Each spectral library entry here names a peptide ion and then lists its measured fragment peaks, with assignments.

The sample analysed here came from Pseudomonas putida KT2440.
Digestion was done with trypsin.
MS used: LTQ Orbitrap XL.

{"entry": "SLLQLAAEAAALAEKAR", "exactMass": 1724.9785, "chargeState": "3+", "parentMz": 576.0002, "ions": [[120.081, 26], [129.102, 7], [136.075, 8], [173.128, 100, "a2"], [185.127, 7, "internal-LA"], [201.123, 57, "b2"], [242.149, 51, "internal-LQ"], [450.770, 8, "y9++"], [550.806, 20, "y11++"], [574.330, 18, "y5"], [586.322, 31, "y12++"], [642.865, 42, "y13++"], [687.412, 21, "y6"], [697.895, 4, "y14-H2O++"], [698.384, 27, "y14-NH3++"], [706.901, 3, "y14++"], [758.448, 31, "y7"], [829.485, 21, "y8"], [900.526, 22, "y9"], [1029.575, 13, "y10"], [1100.602, 8, "y11"], [1171.648, 8, "y12"]]}
ID confidence: 0.99

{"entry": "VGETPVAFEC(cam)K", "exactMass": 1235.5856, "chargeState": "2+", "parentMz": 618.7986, "ions": [[102.053, 6], [110.069, 11], [129.099, 18], [157.093, 34], [187.067, 9], [213.086, 6, "internal-ET-H2O"], [231.097, 9, "internal-ET"], [270.108, 2, "internal-GET-H2O"], [286.138, 23, "b3"], [288.118, 26, "internal-GET"], [307.143, 17, "y2"], [387.187, 12, "b4"], [425.709, 27, "y7++"], [583.250, 13, "y4"], [653.368, 28], [654.285, 27, "y5"], [753.351, 6, "y6"], [850.410, 100, "y7"], [951.451, 15, "y8"], [1137.524, 17, "y10"]]}
ID confidence: 0.99